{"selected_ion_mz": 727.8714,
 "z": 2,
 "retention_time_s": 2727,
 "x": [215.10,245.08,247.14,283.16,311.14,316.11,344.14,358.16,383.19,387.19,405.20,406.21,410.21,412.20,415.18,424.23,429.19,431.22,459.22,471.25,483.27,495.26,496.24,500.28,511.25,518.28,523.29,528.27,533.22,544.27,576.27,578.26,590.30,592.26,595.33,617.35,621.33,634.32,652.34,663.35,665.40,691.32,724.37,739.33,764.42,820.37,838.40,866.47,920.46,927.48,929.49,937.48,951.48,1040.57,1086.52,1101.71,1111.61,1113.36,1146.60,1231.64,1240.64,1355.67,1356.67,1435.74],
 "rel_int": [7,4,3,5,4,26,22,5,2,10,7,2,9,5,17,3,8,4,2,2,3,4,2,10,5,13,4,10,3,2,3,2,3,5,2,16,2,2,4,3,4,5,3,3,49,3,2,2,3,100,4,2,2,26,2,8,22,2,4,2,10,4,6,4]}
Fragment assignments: 405.20: y3 +EEK | 518.28: y4 +I | 617.35: y5 +V | 764.42: y6 +F | 927.48: y7 +Y | 1040.57: y8 +L | 1111.61: y9 +A | 1240.64: y10 +E | 1355.67: y11 +D | 215.10: b2 +VD | 344.14: b3 +E | 415.18: b4 +A | 528.27: b5 +L | 691.32: b6 +Y | 838.40: b7 +F | 937.48: b8 +V | 387.19: y3-H2O | 500.28: y4-H2O | 247.14: internal-FV | 316.11: internal-DEA | 410.21: internal-YFV | 471.25: internal-VIEE | 495.26: internal-ALYF | 523.29: internal-LYFV | 1356.67: y11 M+1
Assignment: VDEALYFVIEEK (0.99)
Modifications: none
Molecular formula: C68H103N13O22
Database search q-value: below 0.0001
Protein match: Protein translocase subunit SecA (secA, A0A1M5JL05)
Protein's organism: Flavobacterium johnsoniae
Measured neutral mass: 1453.728 Da

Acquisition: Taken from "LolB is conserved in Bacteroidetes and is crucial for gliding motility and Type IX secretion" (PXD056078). In terms of species, the sample is from Flavobacterium johnsoniae. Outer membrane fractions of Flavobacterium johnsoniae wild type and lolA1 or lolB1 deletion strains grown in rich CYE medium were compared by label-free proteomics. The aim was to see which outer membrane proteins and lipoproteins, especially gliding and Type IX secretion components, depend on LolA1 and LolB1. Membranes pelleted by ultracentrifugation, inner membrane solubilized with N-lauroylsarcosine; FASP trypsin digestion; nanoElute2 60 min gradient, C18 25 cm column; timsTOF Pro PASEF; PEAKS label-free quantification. Digestion was done with trypsin. Analysis was carried out on timsTOF Pro.